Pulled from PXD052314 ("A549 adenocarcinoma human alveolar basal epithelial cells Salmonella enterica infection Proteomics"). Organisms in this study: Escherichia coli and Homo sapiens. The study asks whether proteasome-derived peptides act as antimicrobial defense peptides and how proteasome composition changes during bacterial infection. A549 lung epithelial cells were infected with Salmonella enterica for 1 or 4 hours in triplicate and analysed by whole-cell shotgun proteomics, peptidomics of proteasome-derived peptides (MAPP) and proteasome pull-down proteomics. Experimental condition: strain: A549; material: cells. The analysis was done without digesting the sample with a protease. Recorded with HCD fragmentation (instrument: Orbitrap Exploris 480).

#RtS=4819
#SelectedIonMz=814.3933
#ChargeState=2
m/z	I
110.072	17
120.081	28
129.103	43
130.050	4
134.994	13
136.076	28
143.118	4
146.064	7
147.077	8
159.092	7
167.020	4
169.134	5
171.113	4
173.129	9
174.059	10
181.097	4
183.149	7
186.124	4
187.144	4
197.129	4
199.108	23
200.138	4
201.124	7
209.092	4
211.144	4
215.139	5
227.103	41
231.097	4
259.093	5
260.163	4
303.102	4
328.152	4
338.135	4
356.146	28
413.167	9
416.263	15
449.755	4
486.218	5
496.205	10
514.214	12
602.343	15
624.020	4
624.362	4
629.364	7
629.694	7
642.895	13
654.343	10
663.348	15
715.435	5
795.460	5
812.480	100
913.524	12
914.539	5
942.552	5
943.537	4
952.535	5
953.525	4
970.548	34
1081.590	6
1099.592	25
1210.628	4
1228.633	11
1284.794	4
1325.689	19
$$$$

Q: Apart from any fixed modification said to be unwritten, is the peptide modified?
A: The answer is yes: acetylation on the N-terminus.

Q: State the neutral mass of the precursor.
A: The neutral mass is 1626.772 Da, from (m/z − 1.00728) × 2.

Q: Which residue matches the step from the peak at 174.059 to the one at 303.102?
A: Here the gap is 129.043, a match for glutamate (E) with its residue mass of 129.043.

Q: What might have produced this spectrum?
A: [Acetyl]-MEPEEGTPLWRLQ
Confidence: confident, 99%

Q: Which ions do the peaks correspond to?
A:
m/z 130.050: y1-NH3
m/z 146.064: a1
m/z 147.077: y1
m/z 159.092: imm W
m/z 171.113: int(TP-CO)
m/z 174.059: b1
m/z 181.097: int(TP-H2O)
m/z 183.149: int(PL-CO)
m/z 199.108: int(TP)
m/z 209.092: int(EP-H2O)
m/z 211.144: int(PL)
m/z 227.103: int(EP)
m/z 231.097: int(EE-CO)
m/z 259.093: int(EE)
m/z 260.163: y2
m/z 303.102: b2
m/z 338.135: int(EPE-H2O)
m/z 356.146: int(EPE)
m/z 413.167: int(PEEG)
m/z 416.263: y3
m/z 514.214: int(PEEGT)
m/z 602.343: y4
m/z 654.343: y11-H2O^2
m/z 663.348: y11^2
m/z 795.460: y6-NH3
m/z 812.480: y6
m/z 913.524: y7
m/z 952.535: y8-H2O
m/z 953.525: y8-NH3
m/z 970.548: y8
m/z 1081.590: y9-H2O
m/z 1099.592: y9
m/z 1210.628: y10-H2O
m/z 1228.633: y10
m/z 1325.689: y11